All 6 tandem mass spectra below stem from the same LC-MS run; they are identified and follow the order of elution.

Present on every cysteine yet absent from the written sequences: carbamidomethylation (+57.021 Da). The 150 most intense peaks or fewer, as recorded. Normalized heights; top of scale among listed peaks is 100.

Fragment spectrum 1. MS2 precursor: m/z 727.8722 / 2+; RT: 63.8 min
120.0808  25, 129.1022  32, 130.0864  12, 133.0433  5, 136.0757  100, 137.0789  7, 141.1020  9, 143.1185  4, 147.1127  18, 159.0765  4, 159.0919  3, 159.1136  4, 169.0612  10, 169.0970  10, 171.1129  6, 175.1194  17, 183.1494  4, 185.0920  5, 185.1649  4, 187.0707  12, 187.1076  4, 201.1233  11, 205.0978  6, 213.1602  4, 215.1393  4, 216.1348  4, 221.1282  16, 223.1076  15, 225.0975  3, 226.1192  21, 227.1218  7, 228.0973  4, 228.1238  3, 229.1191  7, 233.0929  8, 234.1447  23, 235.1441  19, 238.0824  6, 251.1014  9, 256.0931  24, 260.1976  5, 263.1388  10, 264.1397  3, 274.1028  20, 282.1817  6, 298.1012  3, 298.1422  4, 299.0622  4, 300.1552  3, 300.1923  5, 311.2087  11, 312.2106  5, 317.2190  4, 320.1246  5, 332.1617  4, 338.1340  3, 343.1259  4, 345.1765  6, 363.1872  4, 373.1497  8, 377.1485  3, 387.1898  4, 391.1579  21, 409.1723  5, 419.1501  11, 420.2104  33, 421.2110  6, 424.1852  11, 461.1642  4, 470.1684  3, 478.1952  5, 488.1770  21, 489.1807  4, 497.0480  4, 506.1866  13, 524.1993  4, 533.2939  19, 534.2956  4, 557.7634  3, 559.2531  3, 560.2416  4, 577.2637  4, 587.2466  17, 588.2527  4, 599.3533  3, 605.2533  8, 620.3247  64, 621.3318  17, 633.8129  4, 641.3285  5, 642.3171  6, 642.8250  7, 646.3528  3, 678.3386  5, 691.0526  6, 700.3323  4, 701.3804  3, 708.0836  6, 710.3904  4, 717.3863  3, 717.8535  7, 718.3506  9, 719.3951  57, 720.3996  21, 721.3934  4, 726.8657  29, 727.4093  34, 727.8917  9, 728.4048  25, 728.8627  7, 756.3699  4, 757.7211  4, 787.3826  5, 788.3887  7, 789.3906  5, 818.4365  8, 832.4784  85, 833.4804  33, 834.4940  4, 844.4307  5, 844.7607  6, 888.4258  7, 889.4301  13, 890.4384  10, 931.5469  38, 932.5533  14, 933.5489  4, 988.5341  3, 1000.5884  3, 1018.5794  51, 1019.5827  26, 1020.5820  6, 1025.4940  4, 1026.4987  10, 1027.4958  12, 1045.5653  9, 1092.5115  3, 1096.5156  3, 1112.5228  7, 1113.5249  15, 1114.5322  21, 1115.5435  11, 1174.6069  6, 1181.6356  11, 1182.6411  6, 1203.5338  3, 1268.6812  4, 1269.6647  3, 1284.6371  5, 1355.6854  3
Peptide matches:
1. EGSYSVIVSIGESK (99%)
Error: -0.1 ppm
Annotation: 136.0757 [Y immonium]; 832.4784 [y8]; 620.3247 [y6]; 719.3951 [y7]; 1018.5794 [y10]; 931.5469 [y9]; 420.2104 [y4]; 833.4804 [y8 isotope]; 129.1022 [y1-H2O]; 1019.5827 [y10 isotope]; 256.0931 [b3-H2O]; 234.1447 [y2]; 720.3996 [y7 isotope]; 274.1028 [b3]; 533.2939 [y5]; 147.1127 [y1]; 621.3318 [y6 isotope]; 223.1076 [internal-SY-CO]; 932.5533 [y9 isotope]; 506.1866 [b5-H2O]; 187.0707 [b2]; 130.0864 [y1-NH3]; 1181.6356 [y11]; 201.1233 [internal-SI]; 169.0612 [b2-H2O]; 169.0970 [internal-SV-H2O]; 251.1014 [internal-SY]; 233.0929 [internal-SY-H2O]; 605.2533 [b6-H2O]; 137.0789 [Y immonium isotope]; 282.1817 [internal-SVI-H2O]; 345.1765 [y3-H2O]; 1182.6411 [y11 isotope]; 421.2110 [y4 isotope]; 1020.5820 [y10 2nd isotope]; 171.1129 [internal-IG]; 320.1246 [internal-SYS-H2O]; 300.1923 [internal-SVI]; 143.1185 [internal-IG-CO]; 159.0765 [a2]; 524.1993 [b5]; 387.1898 [internal-SIGE]; 185.1649 [internal-VI-CO]; 933.5489 [y9 2nd isotope]; 363.1872 [y3]; 187.1076 [internal-SV]; 213.1602 [internal-VI]; 159.1136 [internal-SV-CO]; 534.2956 [y5 isotope]; 216.1348 [y2-H2O]; 1268.6812 [y12]; 300.1552 [internal-IGE]; 701.3804 [y7-H2O]; 338.1340 [internal-SYS]

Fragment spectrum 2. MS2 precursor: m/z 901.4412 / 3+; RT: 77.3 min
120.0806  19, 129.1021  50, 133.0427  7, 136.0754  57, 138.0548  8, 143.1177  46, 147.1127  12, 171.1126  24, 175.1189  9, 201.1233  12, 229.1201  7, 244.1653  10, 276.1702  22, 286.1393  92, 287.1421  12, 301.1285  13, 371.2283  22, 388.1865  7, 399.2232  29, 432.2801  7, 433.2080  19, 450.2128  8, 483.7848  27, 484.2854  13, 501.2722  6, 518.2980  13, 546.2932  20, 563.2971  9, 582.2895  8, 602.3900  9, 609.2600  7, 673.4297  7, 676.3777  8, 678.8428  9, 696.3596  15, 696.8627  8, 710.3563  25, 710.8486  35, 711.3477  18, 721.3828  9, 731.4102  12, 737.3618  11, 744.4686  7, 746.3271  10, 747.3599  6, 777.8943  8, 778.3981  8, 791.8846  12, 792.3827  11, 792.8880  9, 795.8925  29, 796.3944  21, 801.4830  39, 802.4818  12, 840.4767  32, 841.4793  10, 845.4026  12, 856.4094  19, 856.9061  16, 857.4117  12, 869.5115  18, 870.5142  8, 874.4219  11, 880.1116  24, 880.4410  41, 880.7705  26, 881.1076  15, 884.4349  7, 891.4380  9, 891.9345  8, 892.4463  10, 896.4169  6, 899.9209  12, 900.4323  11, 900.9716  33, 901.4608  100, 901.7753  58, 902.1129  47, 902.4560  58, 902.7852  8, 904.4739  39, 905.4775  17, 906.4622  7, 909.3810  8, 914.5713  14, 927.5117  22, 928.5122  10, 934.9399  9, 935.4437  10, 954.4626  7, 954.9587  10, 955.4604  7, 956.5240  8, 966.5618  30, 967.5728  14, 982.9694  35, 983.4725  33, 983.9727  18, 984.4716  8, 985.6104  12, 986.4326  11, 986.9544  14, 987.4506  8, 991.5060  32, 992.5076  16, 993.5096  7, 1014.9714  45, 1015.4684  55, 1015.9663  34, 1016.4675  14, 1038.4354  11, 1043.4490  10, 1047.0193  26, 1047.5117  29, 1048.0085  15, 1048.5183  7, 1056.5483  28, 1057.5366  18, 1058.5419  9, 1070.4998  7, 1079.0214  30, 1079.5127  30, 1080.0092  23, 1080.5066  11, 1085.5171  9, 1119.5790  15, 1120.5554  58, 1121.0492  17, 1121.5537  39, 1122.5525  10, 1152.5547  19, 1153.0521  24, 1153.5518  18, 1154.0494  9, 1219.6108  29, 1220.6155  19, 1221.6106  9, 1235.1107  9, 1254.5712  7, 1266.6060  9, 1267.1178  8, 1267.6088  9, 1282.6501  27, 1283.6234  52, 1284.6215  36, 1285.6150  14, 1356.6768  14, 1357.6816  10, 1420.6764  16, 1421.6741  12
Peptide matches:
1. GIDLFKGPQYYHYESPMILAM[Oxidation]GR (99%)
Error: -0.6 ppm
Annotation: 286.1393 [b3]; 1120.5554 [y10]; 136.0754 [Y immonium]; 1015.4684 [y17++ isotope]; 1283.6234 [y11]; 143.1177 [a2]; 1014.9714 [y17++]; 880.4410 [prec-CH4SO+++ isotope]; 904.4739 [y8]; 1121.5537 [y10 isotope]; 1284.6215 [y11 isotope]; 982.9694 [y17-CH4SO++]; 710.8486 [y12++]; 1015.9663 [y17++ 2nd isotope]; 983.4725 [y17-CH4SO++ isotope]; 991.5060 [y9]; 840.4767 [y8-CH4SO]; 1079.0214 [y18++]; 1219.6108 [y11-CH4SO]; 399.2232 [b4]; 1047.5117 [y18-CH4SO++ isotope]; 1056.5483 [y10-CH4SO]; 1282.6501 [b11]; 880.7705 [prec-CH4SO+++ 2nd isotope]; 1047.0193 [y18-CH4SO++]; 710.3563 [b12++]; 880.1116 [prec-CH4SO+++]; 1153.0521 [y19++ isotope]; 171.1126 [b2]; 927.5117 [y9-CH4SO]; 276.1702 [internal-FK]; 371.2283 [a4]; 546.2932 [b5]; 120.0806 [F immonium]; 1220.6155 [y11-CH4SO isotope]; 856.4094 [b14++]; 1152.5547 [y19++]; 711.3477 [y12++ isotope]; 1153.5518 [y19++ 2nd isotope]; 983.9727 [y17-CH4SO++ 2nd isotope]; 905.4775 [y8 isotope]; 992.5076 [y9 isotope]; 1420.6764 [y12]; 856.9061 [b14++ isotope]; 881.1076 [prec-CH4SO+++ 3rd isotope]; 1048.0085 [y18-CH4SO++ 2nd isotope]; 1119.5790 [b10]; 1285.6150 [y11 2nd isotope]; 1356.6768 [y12-CH4SO]; 1016.4675 [y17++ 3rd isotope]; 301.1285 [internal-YH]; 518.2980 [a5]; 287.1421 [b3 isotope]; 731.4102 [b7]; 201.1233 [internal-ID-CO]; 1421.6741 [y12 isotope]; 857.4117 [b14++ 2nd isotope]; 791.8846 [b13++]; 792.3827 [b13++ isotope]; 841.4793 [y8-CH4SO isotope]; 1122.5525 [y10 2nd isotope]; 928.5122 [y9-CH4SO isotope]; 1357.6816 [y12-CH4SO isotope]; 678.8428 [y12-CH4SO++]; 1267.6088 [y21++ 2nd isotope]; 563.2971 [y5]; 1266.6060 [y21++]; 175.1189 [y1]; 1154.0494 [y19++ 3rd isotope]; 792.8880 [b13++ 2nd isotope]; 1221.6106 [y11-CH4SO 2nd isotope]; 450.2128 [y4]; 984.4716 [y17-CH4SO++ 3rd isotope]; 1267.1178 [y21++ isotope]; 956.5240 [b9]; 676.3777 [y6]; 229.1201 [internal-ID]; 1070.4998 [b18++]; 993.5096 [y9 2nd isotope]; 1048.5183 [y18-CH4SO++ 3rd isotope]

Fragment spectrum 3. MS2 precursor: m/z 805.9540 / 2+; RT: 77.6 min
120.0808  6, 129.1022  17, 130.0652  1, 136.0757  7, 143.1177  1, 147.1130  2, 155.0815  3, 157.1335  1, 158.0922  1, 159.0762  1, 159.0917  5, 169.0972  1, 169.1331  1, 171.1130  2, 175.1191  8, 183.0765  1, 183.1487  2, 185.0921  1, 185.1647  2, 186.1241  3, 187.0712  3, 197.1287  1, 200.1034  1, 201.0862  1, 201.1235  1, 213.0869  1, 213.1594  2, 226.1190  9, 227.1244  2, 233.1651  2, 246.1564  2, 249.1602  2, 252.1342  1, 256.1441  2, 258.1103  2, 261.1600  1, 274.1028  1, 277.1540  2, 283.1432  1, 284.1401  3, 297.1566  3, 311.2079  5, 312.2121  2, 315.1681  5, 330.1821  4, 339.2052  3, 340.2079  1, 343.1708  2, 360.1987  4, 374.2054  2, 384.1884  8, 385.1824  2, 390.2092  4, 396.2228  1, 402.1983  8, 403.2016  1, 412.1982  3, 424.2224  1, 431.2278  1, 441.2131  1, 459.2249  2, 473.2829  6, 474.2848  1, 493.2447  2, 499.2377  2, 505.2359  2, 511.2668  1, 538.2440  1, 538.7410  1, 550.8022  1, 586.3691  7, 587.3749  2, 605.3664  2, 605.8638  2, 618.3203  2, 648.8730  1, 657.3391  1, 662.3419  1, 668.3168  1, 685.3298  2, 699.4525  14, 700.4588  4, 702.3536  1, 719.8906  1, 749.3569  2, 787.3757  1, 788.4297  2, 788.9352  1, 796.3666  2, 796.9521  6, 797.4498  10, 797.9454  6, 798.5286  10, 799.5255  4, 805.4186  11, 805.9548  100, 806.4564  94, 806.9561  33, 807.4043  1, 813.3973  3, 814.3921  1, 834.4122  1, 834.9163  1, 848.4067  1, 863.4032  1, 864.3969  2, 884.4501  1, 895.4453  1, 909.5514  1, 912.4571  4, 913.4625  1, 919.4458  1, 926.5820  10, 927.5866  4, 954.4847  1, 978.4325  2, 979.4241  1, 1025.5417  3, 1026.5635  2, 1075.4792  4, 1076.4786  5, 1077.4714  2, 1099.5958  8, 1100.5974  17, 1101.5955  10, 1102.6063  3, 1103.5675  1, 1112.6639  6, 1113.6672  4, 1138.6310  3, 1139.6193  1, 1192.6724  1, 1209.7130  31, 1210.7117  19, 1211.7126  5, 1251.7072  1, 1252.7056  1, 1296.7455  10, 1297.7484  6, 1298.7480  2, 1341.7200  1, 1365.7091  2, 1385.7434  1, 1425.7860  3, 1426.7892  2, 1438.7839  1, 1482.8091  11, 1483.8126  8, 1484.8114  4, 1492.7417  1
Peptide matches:
1. KGESPWQVLLLNAR (99%)
Error: -0.4 ppm
Taxon: Dicentrarchus labrax
Annotation: 805.9548 [prec++]; 806.4564 [prec++ isotope]; 806.9561 [prec++ 2nd isotope]; 1209.7130 [y10]; 1210.7117 [y10 isotope]; 699.4525 [y6]; 1482.8091 [y13]; 798.5286 [y7]; 926.5820 [y8]; 1296.7455 [y11]; 797.4498 [prec-NH3++]; 402.1983 [b4]; 384.1884 [b4-H2O]; 175.1191 [y1]; 1483.8126 [y13 isotope]; 586.3691 [y5]; 1112.6639 [y9]; 796.9521 [prec-H2O++]; 797.9454 [prec-NH3++ isotope]; 1297.7484 [y11 isotope]; 473.2829 [y4]; 1211.7126 [y10 2nd isotope]; 315.1681 [b3]; 159.0917 [W immonium]; 360.1987 [y3]; 799.5255 [y7 isotope]; 927.5866 [y8 isotope]; 912.4571 [b8]; 700.4588 [y6 isotope]; 1113.6672 [y9 isotope]; 1484.8114 [y13 2nd isotope]; 412.1982 [internal-PWQ]; 187.0712 [internal-GE]; 297.1566 [b3-H2O]; 1025.5417 [b9]; 186.1241 [b2]; 284.1401 [internal-PW]; 813.3973 [b7]; 1138.6310 [b10]; 1425.7860 [y12]; 605.3664 [y10++]; 685.3298 [b6]; 185.1647 [internal-VL-CO]; 246.1564 [y2]; 1426.7892 [y12 isotope]; 587.3749 [y5 isotope]; 1298.7480 [y11 2nd isotope]; 605.8638 [y10++ isotope]; 796.3666 [b7-NH3]; 256.1441 [internal-PW-CO]; 213.1594 [internal-VL]; 343.1708 [y3-NH3]; 374.2054 [a4]; 913.4625 [b8 isotope]; 511.2668 [internal-PWQV]; 185.0921 [internal-SP]; 159.0762 [internal-GE-CO]; 657.3391 [a6]; 909.5514 [y8-NH3]; 403.2016 [b4 isotope]; 1251.7072 [b11]; 648.8730 [y11++]; 895.4453 [b8-NH3]; 474.2848 [y4 isotope]; 1252.7056 [b11 isotope]; 274.1028 [internal-GES]; 169.0972 [b2-NH3]; 158.0922 [y1-NH3]; 1192.6724 [y10-NH3]

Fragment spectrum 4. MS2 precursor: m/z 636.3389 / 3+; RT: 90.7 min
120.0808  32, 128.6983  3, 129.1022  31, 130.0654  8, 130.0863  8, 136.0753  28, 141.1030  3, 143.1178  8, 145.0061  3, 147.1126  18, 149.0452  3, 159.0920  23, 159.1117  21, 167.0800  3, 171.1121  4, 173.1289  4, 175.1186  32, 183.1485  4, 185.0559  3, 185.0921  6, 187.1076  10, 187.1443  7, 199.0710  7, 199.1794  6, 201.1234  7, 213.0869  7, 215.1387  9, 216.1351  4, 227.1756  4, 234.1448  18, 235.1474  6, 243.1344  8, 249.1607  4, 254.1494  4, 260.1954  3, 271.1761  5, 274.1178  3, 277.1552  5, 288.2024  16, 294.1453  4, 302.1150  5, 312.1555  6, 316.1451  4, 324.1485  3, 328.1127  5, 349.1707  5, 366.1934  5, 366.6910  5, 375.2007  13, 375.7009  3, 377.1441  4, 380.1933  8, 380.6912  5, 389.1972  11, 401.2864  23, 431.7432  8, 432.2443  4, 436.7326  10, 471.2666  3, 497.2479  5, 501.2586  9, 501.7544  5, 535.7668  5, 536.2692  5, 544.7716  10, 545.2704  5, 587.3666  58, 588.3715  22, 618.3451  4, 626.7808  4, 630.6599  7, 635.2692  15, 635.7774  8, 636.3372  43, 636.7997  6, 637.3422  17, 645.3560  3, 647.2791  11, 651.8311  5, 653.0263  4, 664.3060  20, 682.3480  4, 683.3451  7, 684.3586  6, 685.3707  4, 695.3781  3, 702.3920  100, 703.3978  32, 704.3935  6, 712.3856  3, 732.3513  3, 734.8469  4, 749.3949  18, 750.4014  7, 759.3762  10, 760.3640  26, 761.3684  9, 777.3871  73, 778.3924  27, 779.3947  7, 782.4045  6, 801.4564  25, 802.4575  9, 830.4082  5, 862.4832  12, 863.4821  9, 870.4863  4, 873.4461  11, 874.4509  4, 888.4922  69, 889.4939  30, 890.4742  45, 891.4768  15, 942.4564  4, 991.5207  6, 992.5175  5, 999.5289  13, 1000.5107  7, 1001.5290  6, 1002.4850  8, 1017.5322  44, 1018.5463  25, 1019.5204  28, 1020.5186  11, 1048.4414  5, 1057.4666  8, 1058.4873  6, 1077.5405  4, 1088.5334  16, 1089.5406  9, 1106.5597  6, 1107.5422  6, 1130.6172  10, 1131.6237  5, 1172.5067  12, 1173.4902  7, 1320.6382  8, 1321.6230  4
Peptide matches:
1. QYRESLLESVDWLIR (99%)
Error: +0.0 ppm
Annotation: 702.3920 [y5]; 777.3871 [b6]; 888.4922 [y7]; 587.3666 [y4]; 890.4742 [b7]; 1017.5322 [y8]; 636.3372 [prec+++]; 703.3978 [y5 isotope]; 175.1186 [y1]; 889.4939 [y7 isotope]; 1019.5204 [b8]; 136.0753 [Y immonium]; 778.3924 [b6 isotope]; 760.3640 [b6-NH3]; 801.4564 [y6]; 159.0920 [W immonium]; 401.2864 [y3]; 588.3715 [y4 isotope]; 159.1117 [internal-SV-CO]; 664.3060 [b5]; 749.3949 [a6]; 288.2024 [y2]; 1088.5334 [b9-H2O]; 891.4768 [b7 isotope]; 999.5289 [y8-H2O]; 1020.5186 [b8 isotope]; 873.4461 [b7-NH3]; 647.2791 [b5-NH3]; 389.1972 [b6++]; 759.3762 [b6-H2O]; 544.7716 [b9-H2O++]; 1130.6172 [y9]; 436.7326 [b7-H2O++]; 187.1076 [internal-SV]; 761.3684 [b6-NH3 isotope]; 1089.5406 [b9-H2O isotope]; 501.2586 [b8-H2O++]; 802.4575 [y6 isotope]; 215.1387 [internal-LE-CO]; 243.1344 [internal-LE]; 1002.4850 [b8-NH3]; 380.1933 [b6-H2O++]; 1320.6382 [b11]; 201.1234 [internal-SL]; 1000.5107 [y8-NH3]; 750.4014 [a6 isotope]; 630.6599 [prec-NH3+++]; 779.3947 [b6 2nd isotope]; 199.1794 [internal-LL-CO]; 991.5207 [a8]; 1131.6237 [y9 isotope]; 992.5175 [a8 isotope]; 545.2704 [b9-H2O++ isotope]; 302.1150 [internal-DW]; 380.6912 [b6-H2O++ isotope]; 271.1761 [y2-NH3]; 173.1289 [internal-SL-CO]; 874.4509 [b7-NH3 isotope]; 227.1756 [internal-LL]; 870.4863 [y7-H2O]; 685.3707 [y5-NH3]; 274.1178 [b2-H2O]

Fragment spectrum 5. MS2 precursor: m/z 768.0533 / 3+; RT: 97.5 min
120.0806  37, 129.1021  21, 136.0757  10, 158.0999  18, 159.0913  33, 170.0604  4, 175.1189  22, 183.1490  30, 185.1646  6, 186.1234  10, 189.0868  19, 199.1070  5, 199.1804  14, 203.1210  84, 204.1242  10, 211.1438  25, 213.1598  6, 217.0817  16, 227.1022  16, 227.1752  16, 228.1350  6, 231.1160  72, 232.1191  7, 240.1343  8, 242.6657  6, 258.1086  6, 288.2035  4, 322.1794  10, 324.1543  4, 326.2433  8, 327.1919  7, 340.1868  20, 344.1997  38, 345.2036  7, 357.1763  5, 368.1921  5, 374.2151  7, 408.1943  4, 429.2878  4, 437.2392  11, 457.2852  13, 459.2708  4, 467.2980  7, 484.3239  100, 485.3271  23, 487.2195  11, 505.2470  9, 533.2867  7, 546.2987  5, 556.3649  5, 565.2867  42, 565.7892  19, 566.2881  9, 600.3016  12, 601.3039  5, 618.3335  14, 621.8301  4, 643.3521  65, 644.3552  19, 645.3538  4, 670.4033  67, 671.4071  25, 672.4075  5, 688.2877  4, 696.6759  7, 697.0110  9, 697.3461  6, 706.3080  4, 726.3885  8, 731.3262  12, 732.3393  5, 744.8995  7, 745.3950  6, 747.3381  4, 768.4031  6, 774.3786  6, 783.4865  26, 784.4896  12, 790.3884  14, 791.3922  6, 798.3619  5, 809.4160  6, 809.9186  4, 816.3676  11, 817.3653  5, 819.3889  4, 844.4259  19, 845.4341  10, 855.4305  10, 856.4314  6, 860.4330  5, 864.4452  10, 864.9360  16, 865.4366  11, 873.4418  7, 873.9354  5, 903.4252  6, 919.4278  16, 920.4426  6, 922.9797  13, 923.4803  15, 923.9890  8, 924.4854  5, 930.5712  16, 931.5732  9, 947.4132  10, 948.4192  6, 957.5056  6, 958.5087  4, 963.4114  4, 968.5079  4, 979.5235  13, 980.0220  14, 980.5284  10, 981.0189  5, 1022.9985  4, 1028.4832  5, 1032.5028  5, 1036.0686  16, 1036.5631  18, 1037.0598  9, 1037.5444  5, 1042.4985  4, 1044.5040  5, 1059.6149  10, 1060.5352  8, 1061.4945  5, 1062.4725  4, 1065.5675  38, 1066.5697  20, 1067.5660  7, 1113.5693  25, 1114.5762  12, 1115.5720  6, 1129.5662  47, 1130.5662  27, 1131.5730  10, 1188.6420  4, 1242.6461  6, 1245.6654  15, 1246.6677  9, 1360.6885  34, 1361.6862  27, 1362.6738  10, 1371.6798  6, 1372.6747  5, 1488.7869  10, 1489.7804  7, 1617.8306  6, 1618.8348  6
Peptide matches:
1. SEPEPIYMLIPLEM[Oxidation]PSANVR (99%)
Error: -0.2 ppm
Taxon: Dicentrarchus labrax
Annotation: 643.3521 [y6]; 1129.5662 [y10]; 565.2867 [y10++]; 1065.5675 [y10-CH4SO]; 1130.5662 [y10 isotope]; 175.1189 [y1]; 1066.5697 [y10-CH4SO isotope]; 340.1868 [internal-EPI]; 644.3552 [y6 isotope]; 189.0868 [a2]; 565.7892 [y10++ isotope]; 217.0817 [b2]; 919.4278 [y8]; 618.3335 [internal-PIYML]; 790.3884 [y7]; 600.3016 [internal-PEPIY]; 816.3676 [b7]; 437.2392 [internal-PEPI]; 487.2195 [internal-PLEM[Oxidation]]; 947.4132 [b8]; 322.1794 [y6++]; 1131.5730 [y10 2nd isotope]; 855.4305 [y8-CH4SO]; 136.0757 [Y immonium]; 566.2881 [y10++ 2nd isotope]; 505.2470 [internal-PIYM]; 726.3885 [y7-CH4SO]; 533.2867 [y10-CH4SO++]; 1067.5660 [y10-CH4SO 2nd isotope]; 873.4418 [y15-NH3++]; 948.4192 [b8 isotope]; 1242.6461 [y11]; 791.3922 [y7 isotope]; 856.4314 [y8-CH4SO isotope]; 798.3619 [b7-H2O]; 817.3653 [b7 isotope]; 1032.5028 [y9]; 546.2987 [y5]; 601.3039 [internal-PEPIY isotope]; 324.1543 [internal-PEP]; 621.8301 [y11++]; 459.2708 [y4]; 645.3538 [y6 2nd isotope]; 408.1943 [internal-IYM]; 1042.4985 [b9-H2O]
Apparently also in the isolation window: MVILVQEKDGEEFLWPVLR/3 at m/z 767.75, with 231.1160 [b2]; 288.2035 [y2]; 344.1997 [b3]; 457.2852 [b4]; 484.3239 [y4]; 670.4033 [y5]; 783.4865 [y6]; 1188.6420 [y9]; 1245.6654 [y10]; 1360.6885 [y11]; 1371.6798 [b12]; 1488.7869 [y12]; 1617.8306 [y13]

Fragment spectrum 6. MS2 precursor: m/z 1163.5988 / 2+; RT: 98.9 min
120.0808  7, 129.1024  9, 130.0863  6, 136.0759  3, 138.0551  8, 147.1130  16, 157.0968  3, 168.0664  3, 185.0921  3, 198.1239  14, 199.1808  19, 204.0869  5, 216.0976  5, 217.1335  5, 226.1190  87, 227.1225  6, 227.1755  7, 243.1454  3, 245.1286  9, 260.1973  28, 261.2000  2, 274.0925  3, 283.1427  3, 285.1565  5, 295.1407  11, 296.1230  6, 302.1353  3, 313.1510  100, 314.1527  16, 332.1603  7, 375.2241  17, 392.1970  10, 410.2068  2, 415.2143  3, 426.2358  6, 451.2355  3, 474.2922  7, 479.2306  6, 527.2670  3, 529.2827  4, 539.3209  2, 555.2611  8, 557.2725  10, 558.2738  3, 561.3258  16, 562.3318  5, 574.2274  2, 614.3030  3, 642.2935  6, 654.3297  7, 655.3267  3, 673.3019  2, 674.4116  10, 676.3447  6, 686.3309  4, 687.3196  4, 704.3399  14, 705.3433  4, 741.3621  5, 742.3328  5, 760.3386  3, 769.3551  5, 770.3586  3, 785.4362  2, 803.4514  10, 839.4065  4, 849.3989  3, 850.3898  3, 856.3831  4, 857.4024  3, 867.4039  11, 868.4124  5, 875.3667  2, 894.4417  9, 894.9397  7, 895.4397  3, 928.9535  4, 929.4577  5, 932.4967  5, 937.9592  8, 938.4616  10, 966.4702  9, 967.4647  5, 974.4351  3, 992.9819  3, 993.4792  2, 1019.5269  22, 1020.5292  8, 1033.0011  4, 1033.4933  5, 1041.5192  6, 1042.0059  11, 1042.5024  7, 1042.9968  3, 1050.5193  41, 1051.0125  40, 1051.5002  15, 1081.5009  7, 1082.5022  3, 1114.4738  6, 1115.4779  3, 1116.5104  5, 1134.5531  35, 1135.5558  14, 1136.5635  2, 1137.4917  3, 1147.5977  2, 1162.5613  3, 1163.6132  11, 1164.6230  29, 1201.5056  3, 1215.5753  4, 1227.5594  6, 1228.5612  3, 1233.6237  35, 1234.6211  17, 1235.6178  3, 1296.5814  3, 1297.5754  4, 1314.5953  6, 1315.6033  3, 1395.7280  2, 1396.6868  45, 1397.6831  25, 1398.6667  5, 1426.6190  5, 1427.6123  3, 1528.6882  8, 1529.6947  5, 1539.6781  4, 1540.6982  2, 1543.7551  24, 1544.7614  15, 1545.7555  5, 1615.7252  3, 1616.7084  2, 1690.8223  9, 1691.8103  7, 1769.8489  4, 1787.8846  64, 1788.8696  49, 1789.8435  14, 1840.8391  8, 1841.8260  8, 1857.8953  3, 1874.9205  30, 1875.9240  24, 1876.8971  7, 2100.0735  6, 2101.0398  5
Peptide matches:
1. LIPQSPFFYVDSEELSVDIK (99%)
Error: +2.2 ppm
Taxon: Dicentrarchus labrax
Annotation: 313.1510 [internal-PQS]; 226.1190 [internal-PQ]; 1787.8846 [y15]; 1396.6868 [y12]; 1050.5193 [y18++]; 1051.0125 [y18++ isotope]; 1233.6237 [y11]; 1134.5531 [y10]; 1874.9205 [y16]; 260.1973 [y2]; 1397.6831 [y12 isotope]; 1543.7551 [y13]; 1875.9240 [y16 isotope]; 1019.5269 [y9]; 199.1808 [a2]; 1234.6211 [y11 isotope]; 375.2241 [y3]; 561.3258 [y5]; 147.1130 [y1]; 314.1527 [internal-SPF-H2O]; 1544.7614 [y13 isotope]; 1135.5558 [y10 isotope]; 704.3399 [internal-PQSPFF]; 198.1239 [internal-PQ-CO]; 1042.0059 [y18-NH3++]; 295.1407 [internal-PQS-H2O]; 392.1970 [internal-PFF]; 803.4514 [y7]; 674.4116 [y6]; 557.2725 [internal-FFYV]; 938.4616 [y16++ isotope]; 245.1286 [internal-PF]; 894.4417 [y15++]; 1690.8223 [y14]; 129.1024 [y1-H2O]; 1020.5292 [y9 isotope]; 937.9592 [y16++]; 555.2611 [internal-PFFY]; 474.2922 [y4]; 654.3297 [internal-PFFYV]; 227.1755 [b2]; 332.1603 [internal-SPF]; 894.9397 [y15++ isotope]; 120.0808 [F immonium]; 1042.5024 [y18-NH3++ isotope]; 426.2358 [internal-IPQS]; 130.0863 [y1-NH3]; 227.1225 [internal-PQ isotope]; 479.2306 [internal-SPFF]; 216.0976 [internal-QS]; 932.4967 [y8]; 769.3551 [internal-PFFYVD]; 929.4577 [y16-H2O++ isotope]; 217.1335 [internal-PF-CO]; 562.3318 [y5 isotope]; 1545.7555 [y13 2nd isotope]; 928.9535 [y16-H2O++]; 705.3433 [internal-PQSPFF isotope]; 302.1353 [internal-VDS]; 185.0921 [internal-SP]; 770.3586 [internal-PFFYVD isotope]; 157.0968 [internal-SP-CO]; 992.9819 [y17-H2O++]; 895.4397 [y15++ 2nd isotope]; 558.2738 [internal-FFYV isotope]; 1235.6178 [y11 2nd isotope]; 136.0759 [Y immonium]; 1042.9968 [y18-NH3++ 2nd isotope]; 1857.8953 [y16-NH3]; 261.2000 [y2 isotope]; 993.4792 [y17-H2O++ isotope]; 410.2068 [internal-FYV]; 785.4362 [y7-H2O]; 539.3209 [b5]; 1136.5635 [y10 2nd isotope]

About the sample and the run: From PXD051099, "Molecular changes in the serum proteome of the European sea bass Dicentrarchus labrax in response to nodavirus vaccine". Sample origin: Dicentrarchus labrax. The sample: material: blood serum. Proteolysis: trypsin. Instrument: Orbitrap Exploris 480.